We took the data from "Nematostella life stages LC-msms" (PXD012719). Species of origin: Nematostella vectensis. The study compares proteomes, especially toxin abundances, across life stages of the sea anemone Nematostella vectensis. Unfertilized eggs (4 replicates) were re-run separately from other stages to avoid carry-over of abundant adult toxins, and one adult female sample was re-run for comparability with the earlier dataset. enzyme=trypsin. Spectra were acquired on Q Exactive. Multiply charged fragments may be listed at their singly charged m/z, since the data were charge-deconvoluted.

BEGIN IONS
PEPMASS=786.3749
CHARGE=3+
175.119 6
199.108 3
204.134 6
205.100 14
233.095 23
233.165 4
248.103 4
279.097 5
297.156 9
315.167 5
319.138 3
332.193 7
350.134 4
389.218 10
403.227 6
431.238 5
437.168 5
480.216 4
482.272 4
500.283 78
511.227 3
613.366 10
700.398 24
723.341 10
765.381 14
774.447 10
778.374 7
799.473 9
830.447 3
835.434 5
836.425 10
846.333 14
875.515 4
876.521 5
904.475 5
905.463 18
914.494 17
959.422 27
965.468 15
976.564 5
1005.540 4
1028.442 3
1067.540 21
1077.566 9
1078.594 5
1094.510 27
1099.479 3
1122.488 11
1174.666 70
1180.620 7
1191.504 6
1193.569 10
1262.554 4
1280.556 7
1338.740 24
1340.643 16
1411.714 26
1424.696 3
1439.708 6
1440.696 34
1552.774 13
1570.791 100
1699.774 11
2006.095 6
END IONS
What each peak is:
m/z 204.134: y2
m/z 297.156: int. PAQ
m/z 315.167: y3-NH3
m/z 332.193: y3
m/z 350.134: int. AYD
m/z 403.227: y4
m/z 437.168: int. SAYD
m/z 480.216: b10++
m/z 500.283: y5
m/z 511.227: b6
m/z 613.366: y6
m/z 700.398: y7
m/z 799.473: y8
m/z 846.333: b9
m/z 914.494: y9
m/z 959.422: b10
m/z 1077.566: y10
m/z 1122.488: b11
m/z 1191.504: b12-H2O
m/z 1262.554: b13-H2O
m/z 1280.556: b13
Assignment: GSSHAAGYDLYSAYDVSIPAQGK 99%
Mods: none; Elemental formula: C104H153N27O36; Matched intensity: 31%; Bond coverage: 13 of 22; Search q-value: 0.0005; Source protein: Deoxyuridine 5'-triphosphate nucleotidohydrolase (NEMVEDRAFT_v1g239804, A7RPL3); Protein positions: 40-62; Neutral mass: 2356.103 Da; Residues whose order the peaks leave open: G1-A6, G7-D9, S12-A13, G22-K23